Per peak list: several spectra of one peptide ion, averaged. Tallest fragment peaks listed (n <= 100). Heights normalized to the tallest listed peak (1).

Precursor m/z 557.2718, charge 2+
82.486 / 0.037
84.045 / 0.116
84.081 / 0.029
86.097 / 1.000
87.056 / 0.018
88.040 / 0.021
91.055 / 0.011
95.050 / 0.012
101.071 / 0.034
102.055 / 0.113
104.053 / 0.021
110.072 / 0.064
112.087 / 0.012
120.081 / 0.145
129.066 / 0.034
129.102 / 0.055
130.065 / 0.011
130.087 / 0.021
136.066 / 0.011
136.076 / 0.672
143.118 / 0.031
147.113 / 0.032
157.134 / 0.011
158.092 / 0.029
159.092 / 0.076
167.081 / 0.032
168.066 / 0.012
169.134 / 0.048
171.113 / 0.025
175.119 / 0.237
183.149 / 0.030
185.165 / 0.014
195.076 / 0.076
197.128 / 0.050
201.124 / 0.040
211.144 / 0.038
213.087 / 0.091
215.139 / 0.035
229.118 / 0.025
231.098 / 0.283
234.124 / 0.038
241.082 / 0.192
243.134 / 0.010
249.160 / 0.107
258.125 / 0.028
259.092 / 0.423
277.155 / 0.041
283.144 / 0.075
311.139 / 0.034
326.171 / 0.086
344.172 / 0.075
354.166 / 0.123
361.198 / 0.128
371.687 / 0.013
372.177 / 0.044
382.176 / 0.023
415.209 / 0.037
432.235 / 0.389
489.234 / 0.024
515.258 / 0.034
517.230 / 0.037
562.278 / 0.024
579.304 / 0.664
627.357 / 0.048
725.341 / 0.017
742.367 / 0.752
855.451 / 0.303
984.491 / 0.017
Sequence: EEIYFAWR [0.99]
Modifications: none; Calculated mass: 1112.5291 Da; Protein match: Uncharacterized protein YdiH (ydiH, P64476); Location: 51-58
Explained peaks: 84.045 is imm. E-H2O; 86.097 is imm. L/I; 102.055 is a1; 112.087 is imm. R-NH3; 120.081 is imm. F; 136.076 is imm. Y; 158.092 is y1-NH3; 159.092 is imm. W; 175.119 is y1; 215.139 is internal-EI-CO; 231.098 is a2; 241.082 is b2-H2O; 243.134 is internal-EI; 249.160 is internal-IY-CO; 258.125 is internal-AW; 259.092 is b2; 277.155 is internal-IY; 283.144 is internal-YF-CO; 311.139 is internal-YF; 354.166 is b3-H2O; 361.198 is y2; 371.687 is y5^2; 372.177 is b3; 382.176 is internal-YFA; 415.209 is y3-NH3; 432.235 is y3; 517.230 is b4-H2O; 562.278 is y4-NH3; 579.304 is y4; 725.341 is y5-NH3; 742.367 is y5; 855.451 is y6; 984.491 is y7

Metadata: In terms of species, the sample is from Escherichia coli. Fragment ions were generated by HCD.